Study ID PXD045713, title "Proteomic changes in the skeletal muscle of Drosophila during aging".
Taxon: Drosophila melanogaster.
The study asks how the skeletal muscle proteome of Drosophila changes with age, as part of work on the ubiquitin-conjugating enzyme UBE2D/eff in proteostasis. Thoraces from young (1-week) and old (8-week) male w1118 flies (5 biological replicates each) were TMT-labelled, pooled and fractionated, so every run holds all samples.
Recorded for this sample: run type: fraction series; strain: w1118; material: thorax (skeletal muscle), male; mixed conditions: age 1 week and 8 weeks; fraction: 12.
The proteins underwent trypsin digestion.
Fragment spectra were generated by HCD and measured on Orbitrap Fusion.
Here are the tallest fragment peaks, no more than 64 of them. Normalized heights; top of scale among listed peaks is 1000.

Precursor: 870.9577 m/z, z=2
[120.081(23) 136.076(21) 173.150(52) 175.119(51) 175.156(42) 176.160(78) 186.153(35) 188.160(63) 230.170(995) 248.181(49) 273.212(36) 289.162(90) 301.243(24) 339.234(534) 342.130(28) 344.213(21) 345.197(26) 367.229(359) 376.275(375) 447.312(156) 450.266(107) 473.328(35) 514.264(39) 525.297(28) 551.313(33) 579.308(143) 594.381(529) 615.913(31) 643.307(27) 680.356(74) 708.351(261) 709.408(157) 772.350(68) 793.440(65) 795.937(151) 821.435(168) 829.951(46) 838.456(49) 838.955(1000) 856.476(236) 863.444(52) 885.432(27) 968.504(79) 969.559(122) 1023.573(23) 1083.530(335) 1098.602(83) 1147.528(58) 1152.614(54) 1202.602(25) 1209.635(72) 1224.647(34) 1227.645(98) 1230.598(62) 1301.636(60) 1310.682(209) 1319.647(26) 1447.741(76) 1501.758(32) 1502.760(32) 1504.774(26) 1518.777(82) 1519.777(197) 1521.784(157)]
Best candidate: (tmt)-HM(ox)EEIFDFAK(tmt)
Estimated confidence: 99%
Mods: a TMT 6/10/11-plex tag on the N-terminus, oxidation on M2 and a TMT 6/10/11-plex tag on K10
Formula: C74[13C]8H123N15[15N]2O22S
Precursor error: +2.9 ppm
Intensity explained: 77%
Backbone bonds with an ion: 9 of 9
Taxon: Drosophila melanogaster
Neutral mass: 1739.901 Da
Order not shown by the fragments: none
Peak annotations:
120.081 immonium F
230.170 intact tag
339.234 a1+
367.229 b1+
376.275 y1+
447.312 y2+
450.266 b2-CH4SO+
514.264 b2+
579.308 b3-CH4SO+
594.381 y3+
643.307 b3+
708.351 b4-CH4SO+
709.408 y4+
772.350 b4+
821.435 b5-CH4SO+
838.955 parent-CH4SO++
856.476 y5+
885.432 b5+
968.504 b6-CH4SO+
969.559 y6+
1083.530 b7-CH4SO+
1098.602 y7+
1147.528 b7+
1209.635 y8-H2O+
1227.645 y8+
1230.598 b8-CH4SO+
1301.636 b9-CH4SO+
1310.682 y9-CH4SO+